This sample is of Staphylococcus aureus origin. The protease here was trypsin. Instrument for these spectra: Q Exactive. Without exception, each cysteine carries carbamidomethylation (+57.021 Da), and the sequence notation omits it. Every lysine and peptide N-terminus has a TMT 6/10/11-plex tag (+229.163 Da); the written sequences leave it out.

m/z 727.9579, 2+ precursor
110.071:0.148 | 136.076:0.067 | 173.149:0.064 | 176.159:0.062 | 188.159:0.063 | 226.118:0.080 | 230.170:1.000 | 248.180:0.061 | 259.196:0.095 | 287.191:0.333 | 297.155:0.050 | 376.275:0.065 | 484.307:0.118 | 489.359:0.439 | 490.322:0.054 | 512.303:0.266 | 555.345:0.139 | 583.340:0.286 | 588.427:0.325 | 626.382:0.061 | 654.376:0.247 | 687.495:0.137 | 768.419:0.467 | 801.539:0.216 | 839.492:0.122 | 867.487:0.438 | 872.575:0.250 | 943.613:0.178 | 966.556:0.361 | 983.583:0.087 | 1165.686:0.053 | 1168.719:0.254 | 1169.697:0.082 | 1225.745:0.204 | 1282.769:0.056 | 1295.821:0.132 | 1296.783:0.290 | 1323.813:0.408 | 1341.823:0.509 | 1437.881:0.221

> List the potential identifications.
GPQAANVVKL (prob. 0.99)

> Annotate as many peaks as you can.
226.118 internal PQ
230.170 cleaved tag
259.196 a1
287.191 b1
297.155 internal PQA
484.307 a3
489.359 y2
512.303 b3
555.345 a4
583.340 b4
588.427 y3
626.382 a5
654.376 b5
687.495 y4
768.419 b6
801.539 y5
839.492 a7
867.487 b7
872.575 y6
943.613 y7
966.556 b8
1168.719 y9
1295.821 a9
1323.813 b9

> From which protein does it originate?
Cold shock protein CspA (cspA, Q7A2R8), residues 57 to 66.

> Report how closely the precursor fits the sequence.
Computed m/z 727.9584, giving -0.7 ppm error.

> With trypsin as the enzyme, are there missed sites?
1 missed, following K9.

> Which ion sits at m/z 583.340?
That's b4 at m/z 583.340, in other words the first 4 residues (GPQA), charge 1+.